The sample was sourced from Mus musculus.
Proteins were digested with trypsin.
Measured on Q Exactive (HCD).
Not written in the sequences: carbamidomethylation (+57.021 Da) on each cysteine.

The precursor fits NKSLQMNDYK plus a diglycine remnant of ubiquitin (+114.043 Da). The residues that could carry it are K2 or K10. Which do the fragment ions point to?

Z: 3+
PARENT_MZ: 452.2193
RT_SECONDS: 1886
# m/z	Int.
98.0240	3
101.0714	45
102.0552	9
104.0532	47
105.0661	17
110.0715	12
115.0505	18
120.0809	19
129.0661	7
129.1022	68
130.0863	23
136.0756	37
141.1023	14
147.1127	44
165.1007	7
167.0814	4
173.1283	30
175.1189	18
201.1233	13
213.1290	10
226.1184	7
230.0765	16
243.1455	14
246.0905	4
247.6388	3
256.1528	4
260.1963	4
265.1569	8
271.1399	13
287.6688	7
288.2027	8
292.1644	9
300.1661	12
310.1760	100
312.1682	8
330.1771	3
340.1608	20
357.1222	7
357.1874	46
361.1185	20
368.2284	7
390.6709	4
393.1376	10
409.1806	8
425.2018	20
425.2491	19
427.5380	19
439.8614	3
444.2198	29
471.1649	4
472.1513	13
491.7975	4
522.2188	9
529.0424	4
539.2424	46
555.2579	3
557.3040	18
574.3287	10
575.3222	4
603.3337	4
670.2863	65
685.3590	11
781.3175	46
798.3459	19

Compatible with y2 at 310.1760, b2 at 357.1874 and y5 at 670.2863: K2. Not compatible: K10. The site is K2, that is, NK[GG]SLQMNDYK.

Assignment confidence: secure, 99%
Ions assigned:
* 310.18 = y2
* 129.10 = y1-H2O
* 670.29 = y5
* 104.05 = Imm-M
* 539.24 = y4
* 357.19 = b2
* 781.32 = y6-NH3
* 101.07 = Imm-Q
* 147.11 = y1
* 136.08 = Imm-Y
* 173.13 = internal SL-CO
* 444.22 = b3
* 130.09 = y1-NH3
* 425.20 = y3
* 361.12 = internal MND
* 340.16 = b2-NH3
* 798.35 = y6
* 557.30 = b4
* 230.08 = internal ND
* 201.12 = internal SL
* 685.36 = b5
* 393.14 = internal NDY
* 522.22 = y4-NH3
* 292.16 = y2-H2O
* 312.17 = internal K[GG]S-H2O
* 390.67 = y6-H2O++
* 246.09 = internal MN
* 330.18 = internal K[GG]S